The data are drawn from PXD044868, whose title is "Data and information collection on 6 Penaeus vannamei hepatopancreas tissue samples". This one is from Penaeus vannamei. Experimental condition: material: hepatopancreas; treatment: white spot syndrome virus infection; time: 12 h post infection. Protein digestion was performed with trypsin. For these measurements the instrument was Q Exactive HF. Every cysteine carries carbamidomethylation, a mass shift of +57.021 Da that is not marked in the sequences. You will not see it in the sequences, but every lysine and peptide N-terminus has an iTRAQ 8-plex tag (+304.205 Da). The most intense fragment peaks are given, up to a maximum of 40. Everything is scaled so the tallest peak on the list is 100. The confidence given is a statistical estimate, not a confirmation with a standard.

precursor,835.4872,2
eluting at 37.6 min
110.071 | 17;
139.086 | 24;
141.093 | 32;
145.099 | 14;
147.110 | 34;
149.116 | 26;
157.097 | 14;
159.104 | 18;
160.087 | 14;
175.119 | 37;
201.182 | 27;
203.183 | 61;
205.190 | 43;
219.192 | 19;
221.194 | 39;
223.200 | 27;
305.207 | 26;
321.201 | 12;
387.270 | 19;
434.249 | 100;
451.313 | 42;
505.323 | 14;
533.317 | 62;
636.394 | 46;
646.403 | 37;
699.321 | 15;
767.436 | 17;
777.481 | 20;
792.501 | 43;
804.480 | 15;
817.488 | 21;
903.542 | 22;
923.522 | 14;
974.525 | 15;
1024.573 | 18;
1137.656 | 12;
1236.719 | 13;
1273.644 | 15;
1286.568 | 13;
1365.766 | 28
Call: EVITGVMGQK
Est. probability: 99%
Mods: only the fixed ones
Theoretical neutral mass: 1668.9694 Da
Error: -5.7 ppm
Bond coverage: 8 of 9
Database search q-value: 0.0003
Source protein: Uncharacterized protein (C7M84_007383, A0A3R7QPS5)
Residues: 348-357
Taxon: Penaeus vannamei
Measured neutral mass: 1668.960 Da
Ion assignments: 434.249 is b1, 533.317 is b2, 636.394 is y3, 451.313 is y1, 646.403 is b3, 903.542 is b6, 1024.573 is y7, 767.436 is y4, 804.480 is b5, 923.522 is y6, 505.323 is a2, 1236.719 is y9, 1137.656 is y8